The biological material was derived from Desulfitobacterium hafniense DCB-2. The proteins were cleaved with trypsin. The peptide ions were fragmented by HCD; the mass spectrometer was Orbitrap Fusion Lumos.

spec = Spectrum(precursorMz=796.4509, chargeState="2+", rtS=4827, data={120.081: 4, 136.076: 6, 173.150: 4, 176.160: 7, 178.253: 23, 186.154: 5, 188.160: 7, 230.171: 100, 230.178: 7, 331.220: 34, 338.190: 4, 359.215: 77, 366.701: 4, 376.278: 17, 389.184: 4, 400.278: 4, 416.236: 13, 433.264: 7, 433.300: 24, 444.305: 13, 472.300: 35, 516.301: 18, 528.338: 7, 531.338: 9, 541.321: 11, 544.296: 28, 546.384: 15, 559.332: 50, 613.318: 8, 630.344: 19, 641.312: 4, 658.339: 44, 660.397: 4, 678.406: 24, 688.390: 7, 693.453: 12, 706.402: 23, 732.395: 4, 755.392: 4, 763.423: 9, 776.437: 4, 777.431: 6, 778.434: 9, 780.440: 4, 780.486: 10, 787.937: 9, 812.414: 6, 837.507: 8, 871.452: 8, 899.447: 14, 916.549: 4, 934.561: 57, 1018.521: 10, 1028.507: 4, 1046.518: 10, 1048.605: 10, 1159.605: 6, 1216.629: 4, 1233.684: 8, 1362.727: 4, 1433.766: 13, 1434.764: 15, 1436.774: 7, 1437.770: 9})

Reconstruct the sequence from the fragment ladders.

A neutral mass of 1590.887 Da follows from the precursor at m/z 796.4509 with charge 2+.

Reading from the C-terminal end, the y series starts at water plus a proton (19.018):
y1 376.278: +357.260 = K(+229.16)
y2 433.300: +57.022 = G
y3 546.384: +113.084 = L/I
y4 693.453: +147.069 = F
y5 780.486: +87.033 = S
y6 837.507: +57.021 = G
y7 934.561: +97.054 = P
y8 1048.605: +114.044 = N
y10 1233.684: +185.079 = a gap that may be A + N, or G + Q (this step gives no order)
Last y ion to MH+: 358.21 = E with the terminal +229.16

b ions read from the N-terminal end; the starting point is a proton (1.007):
b1 359.215: +358.208 = E with the terminal +229.16
b2 416.236: +57.021 = G
b3 544.296: +128.060 = Q
b4 658.339: +114.043 = N
b5 755.392: +97.053 = P
b6 812.414: +57.022 = G
b7 899.447: +87.033 = S
b8 1046.518: +147.071 = F
b9 1159.605: +113.087 = L/I
b10 1216.629: +57.024 = G
Gap between the last b ion and the whole peptide (MH+, less water): 357.25 = K(+229.16)

Sequence matched: (tmt)-EGQNPGSFLGK(tmt) (theoretical mass 1590.877 Da). Caveat: nothing in these steps tells L from I.

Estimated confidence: 0.99
Identified fragments:
- 120.081: imm(F)
- 230.171: intact tag
- 331.220: a1
- 359.215: b1
- 376.278: y1
- 389.184: internal PGSF
- 416.236: b2
- 433.300: y2
- 516.301: a3
- 544.296: b3
- 546.384: y3
- 630.344: a4
- 641.312: b4-NH3
- 658.339: b4
- 693.453: y4
- 755.392: b5
- 780.486: y5
- 787.937: p-NH3²⁺
- 812.414: b6
- 837.507: y6
- 871.452: a7
- 899.447: b7
- 916.549: y7-H2O
- 934.561: y7
- 1018.521: a8
- 1028.507: b8-H2O
- 1046.518: b8
- 1048.605: y8
- 1159.605: b9
- 1216.629: b10
- 1233.684: y10